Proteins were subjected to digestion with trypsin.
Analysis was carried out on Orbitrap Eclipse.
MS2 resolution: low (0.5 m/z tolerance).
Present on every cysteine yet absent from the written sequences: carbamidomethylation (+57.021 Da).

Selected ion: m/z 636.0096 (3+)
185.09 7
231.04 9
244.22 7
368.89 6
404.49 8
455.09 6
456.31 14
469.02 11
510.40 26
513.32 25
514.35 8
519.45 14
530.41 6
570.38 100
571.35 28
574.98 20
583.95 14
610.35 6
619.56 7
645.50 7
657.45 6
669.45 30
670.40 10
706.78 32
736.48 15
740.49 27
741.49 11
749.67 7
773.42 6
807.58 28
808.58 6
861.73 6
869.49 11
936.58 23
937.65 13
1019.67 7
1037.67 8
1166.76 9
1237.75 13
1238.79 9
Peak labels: {"y13^2": 669.45, "y5": 513.32, "y4": 456.31, "y5 M+1": 514.35, "a3": 244.22}
Sequence: SLAPAEVPKGDRTAGSPPR
Probability: 0.90
Alternative assignments: LANRPLAAETEAVGGPSPR - 0.05
The evidence is split between these peptides.
Mods: none | Chemical formula: C81H136N26O27 | Monoisotopic mass: 1905.0068 Da | Precursor error: +0.1 ppm | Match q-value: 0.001 | Measured neutral mass: 1905.007 Da